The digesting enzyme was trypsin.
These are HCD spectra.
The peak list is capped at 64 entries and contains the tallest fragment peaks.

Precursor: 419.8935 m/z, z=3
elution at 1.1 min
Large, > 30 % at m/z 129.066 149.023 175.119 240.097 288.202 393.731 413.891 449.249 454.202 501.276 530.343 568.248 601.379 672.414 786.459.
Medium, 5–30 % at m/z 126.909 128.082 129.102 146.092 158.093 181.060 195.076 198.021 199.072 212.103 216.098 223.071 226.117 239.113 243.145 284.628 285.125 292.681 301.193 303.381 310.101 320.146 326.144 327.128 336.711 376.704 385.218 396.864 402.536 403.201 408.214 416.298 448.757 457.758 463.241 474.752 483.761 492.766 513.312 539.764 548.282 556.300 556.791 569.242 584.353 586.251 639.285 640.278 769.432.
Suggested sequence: QQSQNAANKLR
Conf.: 0.99
Modified residues: none
Elemental formula: C50H88N20O18
Mass error: +0.1 ppm
Intensity explained: 71%
Order not fixed by the main ion series: none
Peak annotations: y1 at 175.119 | y2 at 288.202 | y3 at 416.298 | y4 at 530.343 | y5 at 601.379 | y5++ at 301.193 | y6 at 672.414 | y6++ at 336.711 | y7 at 786.459 | y7++ at 393.731 | y8++ at 457.758 | y9++ at 501.276 | b5 at 586.251 | y1-NH3 at 158.093 | y4-NH3 at 513.312 | y5-NH3 at 584.353 | y5-NH3++ at 292.681 | y7-NH3 at 769.432 | y7-NH3++ at 385.218 | y8-NH3++ at 449.249 | y9-NH3++ at 492.766 | y10-H2O++ at 556.300 | y10-NH3++ at 556.791 | b2-H2O at 239.113 | b2-NH3 at 240.097 | b3-H2O at 326.144 | b3-NH3 at 327.128 | b4-H2O at 454.202 | b5-H2O at 568.248 | b5-NH3 at 569.242 | b6-H2O at 639.285 | b6-NH3 at 640.278 | precursor-H2O+++ at 413.891 | QS internal at 216.098 | NK internal at 243.145